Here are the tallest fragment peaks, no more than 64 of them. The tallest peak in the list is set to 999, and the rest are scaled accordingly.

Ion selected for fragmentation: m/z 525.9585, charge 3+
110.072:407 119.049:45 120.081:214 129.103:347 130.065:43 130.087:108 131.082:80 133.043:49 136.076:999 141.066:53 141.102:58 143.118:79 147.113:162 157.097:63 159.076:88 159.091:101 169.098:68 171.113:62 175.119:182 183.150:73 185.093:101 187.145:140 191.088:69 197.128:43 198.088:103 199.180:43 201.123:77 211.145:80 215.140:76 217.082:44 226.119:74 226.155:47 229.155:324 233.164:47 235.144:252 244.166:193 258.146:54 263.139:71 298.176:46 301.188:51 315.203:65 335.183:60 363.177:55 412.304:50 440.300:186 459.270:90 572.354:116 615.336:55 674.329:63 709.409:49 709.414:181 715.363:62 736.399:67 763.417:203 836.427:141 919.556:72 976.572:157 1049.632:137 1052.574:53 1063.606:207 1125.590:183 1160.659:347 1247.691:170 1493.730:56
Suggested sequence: ASGLSPSGPIHLGNLR
Reliability: high
Mods: none; Chemical formula: C68H114N22O21; Calculated mass: 1574.8529 Da; Precursor mass error: +0.5 ppm; Matched intensity: 28%; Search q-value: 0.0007; Species: Streptomyces rimosus; Order taken from the database: A1-S2, G3-L4, P9-I10, G13-L15
Matched peaks: 110.072 H immonium, 1160.659 y11, 1063.606 y10, 175.119 y1, 1247.691 y12, 976.572 y9, 572.354 y5, 198.088 b3-H2O, 459.270 y4, 159.076 b2, 131.082 a2, 919.556 y8, 258.146 SGL internal, 141.066 b2-H2O, 709.409 y6, 298.176 LSP internal

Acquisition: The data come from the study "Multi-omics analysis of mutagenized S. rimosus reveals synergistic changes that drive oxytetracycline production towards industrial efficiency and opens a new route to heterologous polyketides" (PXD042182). Species of origin: Streptomyces rimosus subsp. rimosus. Experimental condition: material: cells. Proteolysis: trypsin. Source instrument: Q Exactive HF. Charge deconvolution was applied to those fragments whose charge was readable.